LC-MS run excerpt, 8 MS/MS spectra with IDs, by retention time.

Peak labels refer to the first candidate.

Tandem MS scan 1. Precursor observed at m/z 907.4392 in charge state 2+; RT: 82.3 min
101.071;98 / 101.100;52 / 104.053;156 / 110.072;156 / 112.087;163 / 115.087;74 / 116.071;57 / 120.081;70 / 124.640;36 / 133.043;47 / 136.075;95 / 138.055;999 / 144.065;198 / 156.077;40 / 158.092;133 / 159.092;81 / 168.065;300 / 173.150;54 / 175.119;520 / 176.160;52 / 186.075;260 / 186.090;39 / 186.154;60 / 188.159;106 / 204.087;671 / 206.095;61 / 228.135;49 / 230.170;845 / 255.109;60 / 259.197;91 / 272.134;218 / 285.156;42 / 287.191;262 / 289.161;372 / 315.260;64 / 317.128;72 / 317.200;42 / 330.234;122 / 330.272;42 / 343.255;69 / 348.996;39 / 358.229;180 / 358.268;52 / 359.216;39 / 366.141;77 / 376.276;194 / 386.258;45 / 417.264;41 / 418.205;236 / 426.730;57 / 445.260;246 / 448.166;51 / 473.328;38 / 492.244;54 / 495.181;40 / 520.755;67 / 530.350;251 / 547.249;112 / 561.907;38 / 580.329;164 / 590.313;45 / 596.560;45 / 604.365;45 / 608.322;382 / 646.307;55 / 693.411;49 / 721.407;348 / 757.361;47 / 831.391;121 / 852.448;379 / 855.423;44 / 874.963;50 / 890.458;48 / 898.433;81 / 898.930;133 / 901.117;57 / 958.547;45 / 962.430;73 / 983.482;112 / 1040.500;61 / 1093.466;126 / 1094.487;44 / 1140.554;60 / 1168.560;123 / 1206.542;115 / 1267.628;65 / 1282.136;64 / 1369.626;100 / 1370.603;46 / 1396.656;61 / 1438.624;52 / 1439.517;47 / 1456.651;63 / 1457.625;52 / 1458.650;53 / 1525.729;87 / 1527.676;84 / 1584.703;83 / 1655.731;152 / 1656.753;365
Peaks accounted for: 175.12 -> y1 +R, 289.16 -> y2 +N, 418.21 -> y3 +E, 547.25 -> y4 +E, 646.31 -> y5 +V, 831.39 -> y7 +GQ, 962.43 -> y8 +M, 1093.47 -> y9 +M, 1206.54 -> y10 +L, 1369.63 -> y11 +Y, 1456.65 -> y12 +S, 1527.68 -> y13 +A, 287.19 -> b1 +[+229.1629]-G, 358.23 -> b2 +A, 445.26 -> b3 +S, 608.32 -> b4 +Y, 721.41 -> b5 +L, 852.45 -> b6 +M, 983.48 -> b7 +M, 1040.50 -> b8 +G, 1168.56 -> b9 +Q, 1267.63 -> b10 +V, 1396.66 -> b11 +E, 1525.73 -> b12 +E, 158.09 -> y1-NH3, 272.13 -> y2-NH3, 757.36 -> y6-NH3, 1438.62 -> y12-H2O, 590.31 -> b4-H2O, 259.20 -> a1, 330.23 -> a2, 417.26 -> a3, 580.33 -> a4, 693.41 -> a5, 898.43 -> parent-H2O²⁺, 898.93 -> parent-NH3²⁺, 228.14 -> int QV, 285.16 -> int GQV, 317.13 -> int MGQ, 448.17 -> int MMGQ, 101.07 -> Imm-Q, 104.05 -> Imm-M, 112.09 -> Imm-R-NH3, 136.08 -> Imm-Y, 230.17 -> tag ion
First choice: [+229.1629]-GASYLMMGQVEENR, probability 0.99

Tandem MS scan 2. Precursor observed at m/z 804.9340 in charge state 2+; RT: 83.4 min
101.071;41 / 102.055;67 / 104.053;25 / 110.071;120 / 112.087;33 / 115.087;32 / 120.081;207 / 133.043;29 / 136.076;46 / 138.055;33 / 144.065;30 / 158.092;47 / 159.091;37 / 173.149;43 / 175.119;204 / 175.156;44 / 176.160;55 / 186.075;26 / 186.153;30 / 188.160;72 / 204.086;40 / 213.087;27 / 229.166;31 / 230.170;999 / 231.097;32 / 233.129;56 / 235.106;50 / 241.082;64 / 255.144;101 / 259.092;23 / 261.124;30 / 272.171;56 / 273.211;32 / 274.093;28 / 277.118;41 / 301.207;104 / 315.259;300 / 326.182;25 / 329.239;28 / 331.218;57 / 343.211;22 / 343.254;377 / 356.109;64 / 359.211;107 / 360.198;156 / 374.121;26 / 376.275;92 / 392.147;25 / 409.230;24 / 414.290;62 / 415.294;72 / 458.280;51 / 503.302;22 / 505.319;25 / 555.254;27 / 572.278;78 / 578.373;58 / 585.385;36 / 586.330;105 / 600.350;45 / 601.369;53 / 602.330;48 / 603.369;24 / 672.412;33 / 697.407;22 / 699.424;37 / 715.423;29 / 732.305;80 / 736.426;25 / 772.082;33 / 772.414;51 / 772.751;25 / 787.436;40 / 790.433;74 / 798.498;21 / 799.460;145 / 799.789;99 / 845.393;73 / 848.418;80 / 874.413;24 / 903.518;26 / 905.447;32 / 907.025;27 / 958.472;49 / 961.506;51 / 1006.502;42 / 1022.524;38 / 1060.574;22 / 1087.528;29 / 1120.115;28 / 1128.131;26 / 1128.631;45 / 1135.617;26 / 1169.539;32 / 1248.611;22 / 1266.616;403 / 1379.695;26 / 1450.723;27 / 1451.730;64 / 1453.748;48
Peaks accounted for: 175.12 -> y1 +R, 272.17 -> y2 +P, 343.21 -> y3 +A, 905.45 -> y9, 1006.50 -> y10 +T, 1266.62 -> y12 +PY, 343.25 -> b1 +[+229.1629]-L, 603.37 -> b3 +PY, 1022.52 -> b8, 1135.62 -> b9 +L, 158.09 -> y1-NH3, 255.14 -> y2-NH3, 326.18 -> y3-NH3, 1248.61 -> y12-H2O, 315.26 -> a1, 104.05 -> Imm-M, 112.09 -> Imm-R-NH3, 136.08 -> Imm-Y, 230.17 -> tag ion
First choice: [+229.1629]-LPYTSSSGLMAPR, probability 0.99
Further peaks fit a co-eluting peptide: [+229.1629]-ATTVMGIPC[+57.0215]QEWAAQEPHR (3+, m/z 804.40): 409.23 -> y3, 503.30 -> b3, 790.43 -> b6, 903.52 -> b7

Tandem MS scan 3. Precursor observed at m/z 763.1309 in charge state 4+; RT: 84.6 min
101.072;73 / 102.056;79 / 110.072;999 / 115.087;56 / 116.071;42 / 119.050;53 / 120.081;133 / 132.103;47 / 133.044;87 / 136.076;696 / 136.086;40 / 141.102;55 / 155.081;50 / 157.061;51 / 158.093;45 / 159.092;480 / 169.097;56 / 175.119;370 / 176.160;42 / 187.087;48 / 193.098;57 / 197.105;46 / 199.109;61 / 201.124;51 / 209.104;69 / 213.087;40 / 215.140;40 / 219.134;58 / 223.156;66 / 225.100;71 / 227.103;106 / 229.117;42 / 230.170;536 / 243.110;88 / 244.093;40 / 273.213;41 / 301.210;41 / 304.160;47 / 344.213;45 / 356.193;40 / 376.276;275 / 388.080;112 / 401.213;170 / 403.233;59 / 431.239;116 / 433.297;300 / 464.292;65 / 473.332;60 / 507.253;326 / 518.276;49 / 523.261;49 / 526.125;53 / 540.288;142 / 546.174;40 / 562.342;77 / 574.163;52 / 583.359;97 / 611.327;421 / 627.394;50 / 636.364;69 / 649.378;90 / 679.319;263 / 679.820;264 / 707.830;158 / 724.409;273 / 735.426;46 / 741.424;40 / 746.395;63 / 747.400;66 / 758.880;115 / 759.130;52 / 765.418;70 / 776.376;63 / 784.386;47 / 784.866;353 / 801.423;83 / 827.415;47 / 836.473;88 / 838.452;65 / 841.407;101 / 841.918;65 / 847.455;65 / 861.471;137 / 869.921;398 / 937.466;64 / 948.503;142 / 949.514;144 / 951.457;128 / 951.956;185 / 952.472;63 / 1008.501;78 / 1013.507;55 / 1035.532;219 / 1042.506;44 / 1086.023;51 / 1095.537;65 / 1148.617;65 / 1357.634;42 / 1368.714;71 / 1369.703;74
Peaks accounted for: 175.12 -> y1 +R, 304.16 -> y2 +E, 403.23 -> y3 +V, 540.29 -> y4 +H, 611.33 -> y5 +A, 724.41 -> y6 +I, 861.47 -> y7 +H, 431.24 -> y7²⁺, 948.50 -> y8 +S, 1035.53 -> y9 +S, 518.28 -> y9²⁺, 1148.62 -> y10 +L, 1368.71 -> y12 +GY, 344.21 -> b1 +[+229.1629]-N, 801.42 -> b4 +WRD, 401.21 -> b4²⁺, 1013.51 -> b6 +PD, 507.25 -> b6²⁺, 1357.63 -> b9 +QTD, 679.32 -> b9²⁺, 707.83 -> b10²⁺ +G, 784.87 -> b12²⁺ +PG, 841.41 -> b13²⁺ +L, 869.92 -> b14²⁺ +G, 951.46 -> b15²⁺ +Y, 158.09 -> y1-NH3, 523.26 -> y4-NH3, 784.39 -> b4-NH3, 1042.51 -> b17-H2O²⁺, 1086.02 -> b18-H2O²⁺, 758.88 -> parent-NH3⁴⁺, 155.08 -> int GP, 197.11 -> int SH-CO, 201.12 -> int LS, 209.10 -> int AH, 213.09 -> int DP, 225.10 -> int SH, 229.12 -> int VE, 244.09 -> int DQ, 101.07 -> Imm-Q, 102.06 -> Imm-E, 110.07 -> Imm-H, 136.08 -> Imm-Y, 159.09 -> Imm-W, 230.17 -> tag ion, 679.82 -> b9²⁺+i, 759.13 -> parent-NH3⁴⁺+i, 949.51 -> y8+i, 951.96 -> b15²⁺+i
First choice: [+229.1629]-NWRDPDQTDGPGLGYLSSHIAHVER, probability 0.99

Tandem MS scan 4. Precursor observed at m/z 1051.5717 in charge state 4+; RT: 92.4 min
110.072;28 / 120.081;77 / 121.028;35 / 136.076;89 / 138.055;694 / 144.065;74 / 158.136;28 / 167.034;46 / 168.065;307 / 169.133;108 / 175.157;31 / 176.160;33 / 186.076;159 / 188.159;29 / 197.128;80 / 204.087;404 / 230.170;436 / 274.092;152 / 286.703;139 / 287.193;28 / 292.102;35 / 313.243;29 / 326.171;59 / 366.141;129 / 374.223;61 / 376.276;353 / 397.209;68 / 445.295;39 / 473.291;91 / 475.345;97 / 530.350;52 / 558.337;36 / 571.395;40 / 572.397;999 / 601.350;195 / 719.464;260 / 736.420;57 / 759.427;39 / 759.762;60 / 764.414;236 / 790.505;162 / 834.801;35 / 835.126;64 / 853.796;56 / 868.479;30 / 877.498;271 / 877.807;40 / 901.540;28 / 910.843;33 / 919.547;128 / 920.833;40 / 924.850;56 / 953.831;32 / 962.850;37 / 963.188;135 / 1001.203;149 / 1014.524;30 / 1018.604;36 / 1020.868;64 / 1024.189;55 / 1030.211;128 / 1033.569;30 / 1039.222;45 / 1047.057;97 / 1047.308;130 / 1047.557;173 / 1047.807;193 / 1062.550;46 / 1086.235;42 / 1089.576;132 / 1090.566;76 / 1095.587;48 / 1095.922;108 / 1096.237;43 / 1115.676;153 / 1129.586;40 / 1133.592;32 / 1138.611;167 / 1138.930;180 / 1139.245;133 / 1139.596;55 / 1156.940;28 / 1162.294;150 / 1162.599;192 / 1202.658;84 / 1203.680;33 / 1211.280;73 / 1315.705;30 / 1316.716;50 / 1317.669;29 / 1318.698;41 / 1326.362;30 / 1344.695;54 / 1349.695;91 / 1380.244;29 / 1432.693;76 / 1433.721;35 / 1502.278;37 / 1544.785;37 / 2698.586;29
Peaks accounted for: 376.28 -> y1 +K[+229.1629], 475.35 -> y2 +V, 572.40 -> y3 +P, 286.70 -> y3²⁺, 719.46 -> y4 +F, 790.51 -> y5 +A, 919.55 -> y6 +E, 1018.60 -> y7 +V, 1115.68 -> y8 +P, 558.34 -> y8²⁺, 1316.72 -> y10 +NS, 962.85 -> y20³⁺, 287.19 -> b1 +[+229.1629]-G, 374.22 -> b2 +S, 473.29 -> b3 +V, 601.35 -> b4 +Q, 764.41 -> b5 +Y, 877.50 -> b6 +L, 1089.58 -> b8 +PD, 1202.66 -> b9 +L, 1317.67 -> b10 +D, 1432.69 -> b11 +D, 759.43 -> b14³⁺ +EK[+229.1629]K[+229.1629], 834.80 -> b16³⁺ +PE, 853.80 -> b17³⁺ +G, 1315.71 -> b18²⁺ +A, 963.19 -> b20³⁺ +QE, 1001.20 -> b21³⁺ +N, 1544.79 -> b22²⁺ +S, 1030.21 -> b22³⁺, 1062.55 -> b23³⁺ +P, 1095.59 -> b24³⁺ +V, 1138.61 -> b25³⁺ +E, 1162.29 -> b26³⁺ +A, 1211.28 -> b27³⁺ +F, 901.54 -> y6-H2O, 445.30 -> a3, 736.42 -> a5, 1047.06 -> parent-H2O⁴⁺, 1047.31 -> parent-NH3⁴⁺, 169.13 -> int PV-CO, 197.13 -> int PV, 326.17 -> int LPD, 397.21 -> int PVEA, 120.08 -> Imm-F, 136.08 -> Imm-Y, 230.17 -> tag ion, 759.76 -> b14³⁺+i, 1047.56 -> parent-NH3⁴⁺+i, 1047.81 -> parent-NH3⁴⁺+2i, 1095.92 -> b24³⁺+i
First choice: [+229.1629]-GSVQYLPDLDDEK[+229.1629]K[+229.1629]PEGAQENSPVEAFPVK[+229.1629], probability 0.99

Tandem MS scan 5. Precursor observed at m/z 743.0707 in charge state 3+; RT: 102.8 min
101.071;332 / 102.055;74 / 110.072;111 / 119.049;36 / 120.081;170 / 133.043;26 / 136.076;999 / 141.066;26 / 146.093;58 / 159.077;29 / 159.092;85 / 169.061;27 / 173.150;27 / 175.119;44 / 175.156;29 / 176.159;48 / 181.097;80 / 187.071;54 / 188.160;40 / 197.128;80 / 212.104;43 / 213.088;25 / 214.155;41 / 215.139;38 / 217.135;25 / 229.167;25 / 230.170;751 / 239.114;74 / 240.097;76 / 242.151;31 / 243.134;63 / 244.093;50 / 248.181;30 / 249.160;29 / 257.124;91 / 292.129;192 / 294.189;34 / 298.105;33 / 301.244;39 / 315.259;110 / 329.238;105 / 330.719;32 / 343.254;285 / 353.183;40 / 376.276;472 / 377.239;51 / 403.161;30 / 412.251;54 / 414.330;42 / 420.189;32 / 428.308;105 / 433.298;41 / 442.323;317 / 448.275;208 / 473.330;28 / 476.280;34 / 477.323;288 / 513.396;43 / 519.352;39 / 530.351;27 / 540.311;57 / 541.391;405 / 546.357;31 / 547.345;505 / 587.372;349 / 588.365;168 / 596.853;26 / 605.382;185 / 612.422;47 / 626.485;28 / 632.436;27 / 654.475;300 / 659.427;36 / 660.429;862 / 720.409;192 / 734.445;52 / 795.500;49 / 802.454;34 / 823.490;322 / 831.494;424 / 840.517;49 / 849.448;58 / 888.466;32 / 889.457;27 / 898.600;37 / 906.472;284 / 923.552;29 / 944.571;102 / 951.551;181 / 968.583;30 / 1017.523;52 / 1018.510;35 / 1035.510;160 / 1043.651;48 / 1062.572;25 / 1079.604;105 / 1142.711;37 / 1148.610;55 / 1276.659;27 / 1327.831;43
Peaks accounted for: 376.28 -> y1 +K[+229.1629], 477.32 -> y2 +T, 605.38 -> y3 +Q, 720.41 -> y4 +D, 849.45 -> y5 +E, 906.47 -> y6 +G, 1035.51 -> y7 +E, 1148.61 -> y8 +L, 1276.66 -> y9 +Q, 377.24 -> b1 +[+229.1629]-F, 448.28 -> b2 +A, 547.35 -> b3 +V, 660.43 -> b4 +L, 823.49 -> b5 +Y, 951.55 -> b6 +Q, 1079.60 -> b7 +Q, 587.37 -> y3-H2O, 294.19 -> y3-H2O²⁺, 888.47 -> y6-H2O, 519.35 -> a3, 632.44 -> a4, 795.50 -> a5, 923.55 -> a6, 159.08 -> int EG-CO, 169.06 -> int EG-H2O, 187.07 -> int EG, 214.16 -> int QL-CO, 215.14 -> int LE-CO, 242.15 -> int QL, 243.13 -> int LE, 244.09 -> int DQ, 257.12 -> int QQ, 292.13 -> int YQ, 420.19 -> int YQQ, 101.07 -> Imm-Q, 102.06 -> Imm-E, 120.08 -> Imm-F, 136.08 -> Imm-Y, 230.17 -> tag ion
First choice: [+229.1629]-FAVLYQQLEGEDQTK[+229.1629], probability 0.99
Further peaks fit a co-eluting peptide: [+229.1629]-LVVLPFPNK[+229.1629] (2+, m/z 742.98): 442.32 -> b2, 541.39 -> b3, 654.48 -> b4, 831.49 -> y5, 898.60 -> b6, 944.57 -> y6, 1043.65 -> y7, 1142.71 -> y8

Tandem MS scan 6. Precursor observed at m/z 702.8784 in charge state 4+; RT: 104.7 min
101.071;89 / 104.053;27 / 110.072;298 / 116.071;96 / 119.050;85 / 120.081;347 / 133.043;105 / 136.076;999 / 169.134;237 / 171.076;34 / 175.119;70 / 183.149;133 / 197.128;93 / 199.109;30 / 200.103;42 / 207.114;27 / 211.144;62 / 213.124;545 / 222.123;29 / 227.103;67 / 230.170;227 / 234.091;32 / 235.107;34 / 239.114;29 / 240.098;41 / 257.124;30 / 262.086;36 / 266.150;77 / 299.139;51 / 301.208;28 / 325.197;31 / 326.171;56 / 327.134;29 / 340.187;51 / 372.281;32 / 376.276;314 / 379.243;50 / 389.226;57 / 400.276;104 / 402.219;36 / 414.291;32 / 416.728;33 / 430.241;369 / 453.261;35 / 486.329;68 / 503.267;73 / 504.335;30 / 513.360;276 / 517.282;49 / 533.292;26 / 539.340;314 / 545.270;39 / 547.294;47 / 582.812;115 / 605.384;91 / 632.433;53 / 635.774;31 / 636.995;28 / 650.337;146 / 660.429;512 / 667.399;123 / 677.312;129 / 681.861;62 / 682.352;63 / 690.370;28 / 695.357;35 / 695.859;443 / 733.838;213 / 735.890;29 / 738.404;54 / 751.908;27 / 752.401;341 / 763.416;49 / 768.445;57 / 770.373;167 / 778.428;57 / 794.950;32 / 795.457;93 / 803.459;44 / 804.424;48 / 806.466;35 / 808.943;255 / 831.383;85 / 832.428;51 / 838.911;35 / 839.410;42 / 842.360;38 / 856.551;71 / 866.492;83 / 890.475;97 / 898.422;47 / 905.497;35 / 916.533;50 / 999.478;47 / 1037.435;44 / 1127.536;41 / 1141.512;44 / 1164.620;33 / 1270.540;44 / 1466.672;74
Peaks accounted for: 376.28 -> y1 +K[+229.1629], 539.34 -> y2 +Y, 667.40 -> y3 +Q, 795.46 -> y4 +Q, 866.49 -> y5 +A, 547.29 -> b6²⁺, 1164.62 -> b7 +A, 582.81 -> b7²⁺, 695.86 -> b9²⁺ +PE, 752.40 -> b10²⁺ +L, 808.94 -> b11²⁺ +L, 890.48 -> b12²⁺ +Y, 778.43 -> y4-NH3, 340.19 -> int PEL, 101.07 -> Imm-Q, 110.07 -> Imm-H, 120.08 -> Imm-F, 136.08 -> Imm-Y, 230.17 -> tag ion
First choice: [+229.1629]-RHPYFYAPELLYYAQQYK[+229.1629], probability 0.99

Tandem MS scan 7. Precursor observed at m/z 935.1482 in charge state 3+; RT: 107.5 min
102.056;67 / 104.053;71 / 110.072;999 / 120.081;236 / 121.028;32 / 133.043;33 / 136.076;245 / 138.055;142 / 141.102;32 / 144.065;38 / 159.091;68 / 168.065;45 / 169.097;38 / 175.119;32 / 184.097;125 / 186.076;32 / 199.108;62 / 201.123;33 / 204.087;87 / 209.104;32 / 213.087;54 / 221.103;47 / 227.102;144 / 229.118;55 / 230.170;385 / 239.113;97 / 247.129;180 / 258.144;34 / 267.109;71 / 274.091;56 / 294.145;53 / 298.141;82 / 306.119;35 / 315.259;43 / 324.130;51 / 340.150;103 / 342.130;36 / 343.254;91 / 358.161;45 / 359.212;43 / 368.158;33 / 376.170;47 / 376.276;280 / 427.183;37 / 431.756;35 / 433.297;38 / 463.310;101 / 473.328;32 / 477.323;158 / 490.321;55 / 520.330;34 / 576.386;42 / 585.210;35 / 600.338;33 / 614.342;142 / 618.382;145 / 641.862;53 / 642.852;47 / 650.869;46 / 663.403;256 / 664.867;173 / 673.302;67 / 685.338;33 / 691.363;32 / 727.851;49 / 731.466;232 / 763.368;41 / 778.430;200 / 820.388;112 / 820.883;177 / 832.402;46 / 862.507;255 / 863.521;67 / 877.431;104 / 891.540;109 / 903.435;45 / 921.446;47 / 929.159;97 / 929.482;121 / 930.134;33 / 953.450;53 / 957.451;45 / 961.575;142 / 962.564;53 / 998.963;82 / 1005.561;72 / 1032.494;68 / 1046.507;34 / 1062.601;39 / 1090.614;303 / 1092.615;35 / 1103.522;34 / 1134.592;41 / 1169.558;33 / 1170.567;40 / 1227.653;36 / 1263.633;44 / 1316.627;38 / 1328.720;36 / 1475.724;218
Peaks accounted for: 376.28 -> y1 +K[+229.1629], 477.32 -> y2 +T, 663.40 -> y3 +W, 778.43 -> y4 +D, 1005.56 -> y6 +NI, 1134.59 -> y7 +E, 1263.63 -> y8 +E, 1475.72 -> y10 +PD, 343.25 -> b1 +[+229.1629]-L, 490.32 -> b2 +F, 618.38 -> b3 +Q, 731.47 -> b4 +L, 862.51 -> b5 +M, 961.58 -> b6 +V, 1090.61 -> b7 +E, 614.34 -> b8²⁺ +H, 1328.72 -> b9 +T, 664.87 -> b9²⁺, 315.26 -> a1, 929.48 -> parent-NH3³⁺, 199.11 -> int TP, 201.12 -> int VE-CO, 213.09 -> int PD, 221.10 -> int HT-H2O, 229.12 -> int VE, 239.11 -> int HT, 267.11 -> int EH, 342.13 -> int PDE, 368.16 -> int EHT, 102.06 -> Imm-E, 104.05 -> Imm-M, 110.07 -> Imm-H, 120.08 -> Imm-F, 159.09 -> Imm-W, 230.17 -> tag ion
First choice: [+229.1629]-LFQLMVEHTPDEENIDWTK[+229.1629], probability 0.99

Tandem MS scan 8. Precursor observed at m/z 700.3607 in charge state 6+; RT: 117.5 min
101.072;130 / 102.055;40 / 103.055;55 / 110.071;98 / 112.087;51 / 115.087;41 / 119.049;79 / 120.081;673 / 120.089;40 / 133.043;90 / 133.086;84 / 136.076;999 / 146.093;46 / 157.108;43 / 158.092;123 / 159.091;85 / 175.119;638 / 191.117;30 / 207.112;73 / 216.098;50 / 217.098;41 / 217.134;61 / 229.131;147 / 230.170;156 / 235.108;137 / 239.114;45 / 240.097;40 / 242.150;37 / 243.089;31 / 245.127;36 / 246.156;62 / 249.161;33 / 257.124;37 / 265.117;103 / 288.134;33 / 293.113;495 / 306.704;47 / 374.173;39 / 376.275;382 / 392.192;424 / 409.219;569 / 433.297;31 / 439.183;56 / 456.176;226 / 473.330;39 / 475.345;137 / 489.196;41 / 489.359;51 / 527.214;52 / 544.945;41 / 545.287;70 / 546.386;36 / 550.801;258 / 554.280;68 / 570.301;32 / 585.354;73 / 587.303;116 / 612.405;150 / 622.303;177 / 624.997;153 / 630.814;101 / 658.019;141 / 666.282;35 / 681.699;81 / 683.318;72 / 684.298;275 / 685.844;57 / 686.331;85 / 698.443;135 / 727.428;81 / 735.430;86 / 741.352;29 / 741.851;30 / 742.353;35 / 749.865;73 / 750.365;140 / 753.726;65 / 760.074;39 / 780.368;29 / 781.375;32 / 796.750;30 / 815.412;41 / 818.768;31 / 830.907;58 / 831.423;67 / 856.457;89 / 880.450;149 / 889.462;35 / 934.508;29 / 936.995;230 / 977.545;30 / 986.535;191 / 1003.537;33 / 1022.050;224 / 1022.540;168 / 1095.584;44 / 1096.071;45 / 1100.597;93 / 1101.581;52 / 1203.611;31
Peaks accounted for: 376.28 -> y1 +K[+229.1629], 475.35 -> y2 +V, 612.41 -> y3 +H, 306.70 -> y3²⁺, 727.43 -> y4 +D, 1003.54 -> y6 +FE, 1100.60 -> y7 +P, 550.80 -> y7²⁺, 630.81 -> y8²⁺ +C[+57.0215], 815.41 -> y11²⁺ +LQQ, 622.30 -> b3 +[+229.1629]-YND, 554.28 -> b12³⁺, 880.45 -> b13²⁺ +V, 587.30 -> b13³⁺, 937.00 -> b14²⁺ +L, 625.00 -> b14³⁺, 986.54 -> b15²⁺ +V, 658.02 -> b15³⁺, 1022.05 -> b16²⁺ +A, 681.70 -> b16³⁺, 1095.58 -> b17²⁺ +F, 685.84 -> y9-H2O²⁺, 686.33 -> y9-NH3²⁺, 749.87 -> y10-H2O²⁺, 750.37 -> y10-NH3²⁺, 207.11 -> int FS-CO, 216.10 -> int SQ, 217.10 -> int FS-H2O, 217.13 -> int PF-CO, 229.13 -> int QQ-CO, 235.11 -> int FS, 242.15 -> int LQ, 245.13 -> int PF, 257.12 -> int QQ, 374.17 -> int PFE, 489.20 -> int PFED, 101.07 -> Imm-Q, 102.06 -> Imm-E, 110.07 -> Imm-H, 112.09 -> Imm-R-NH3, 120.08 -> Imm-F, 133.04 -> Imm-C(cam), 136.08 -> Imm-Y, 230.17 -> tag ion
First choice: [+229.1629]-YNDLGEEHFRGLVLVAFSQYLQQC[+57.0215]PFEDHVK[+229.1629], probability 0.99

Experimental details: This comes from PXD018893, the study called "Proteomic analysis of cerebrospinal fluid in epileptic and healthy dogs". Species of origin: Canis lupus familiaris. Cerebrospinal fluid proteomes of healthy dogs, dogs with idiopathic epilepsy with or without antiepileptic medication, and dogs with seizures due to structural brain abnormalities were compared. Individual samples were TMT-labelled and multiplexed with a pooled internal standard. Experimental condition: material: cerebrospinal fluid. The digestion used trypsin. Instrument = Q Exactive Plus.